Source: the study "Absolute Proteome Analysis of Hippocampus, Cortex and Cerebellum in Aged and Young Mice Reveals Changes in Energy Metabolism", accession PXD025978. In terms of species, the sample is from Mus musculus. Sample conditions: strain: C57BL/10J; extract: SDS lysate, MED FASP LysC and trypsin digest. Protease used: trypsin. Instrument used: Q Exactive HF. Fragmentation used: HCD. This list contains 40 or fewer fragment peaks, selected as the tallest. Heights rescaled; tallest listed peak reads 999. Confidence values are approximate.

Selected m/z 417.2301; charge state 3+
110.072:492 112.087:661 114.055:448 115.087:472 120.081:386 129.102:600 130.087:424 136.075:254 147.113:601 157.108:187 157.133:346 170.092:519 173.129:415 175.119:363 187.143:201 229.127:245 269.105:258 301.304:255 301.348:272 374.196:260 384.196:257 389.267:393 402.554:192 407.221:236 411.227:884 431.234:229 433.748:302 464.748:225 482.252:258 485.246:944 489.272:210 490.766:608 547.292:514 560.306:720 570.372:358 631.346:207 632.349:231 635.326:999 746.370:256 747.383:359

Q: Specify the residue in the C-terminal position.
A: Arginine, R.

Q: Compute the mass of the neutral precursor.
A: 1248.668 Da, obtained as 3 × (m/z − 1.00728).

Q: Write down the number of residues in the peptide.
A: 10 residues long.

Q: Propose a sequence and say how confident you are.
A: {"[Acetyl]-ARNTLSSRFR": "confident, 99%"}

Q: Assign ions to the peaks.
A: 112.09 -> immonium R-NH3, 114.06 -> b1, 120.08 -> immonium F, 157.11 -> y1-H2O, 175.12 -> y1, 384.20 -> b3, 411.23 -> prec-H2O+++, 433.75 -> y7++, 464.75 -> b8++, 482.25 -> y8-NH3++, 485.25 -> b4, 490.77 -> y8++, 560.31 -> y9-NH3++, 635.33 -> y5-NH3

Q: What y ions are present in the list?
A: y1, y7 and y8.

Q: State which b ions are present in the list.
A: b1, b3, b4 and b8.

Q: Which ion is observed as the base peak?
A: What appears at m/z 635.326 is y5-NH3, namely the last 5 residues (SSRFR), charge 1+ after loss of ammonia.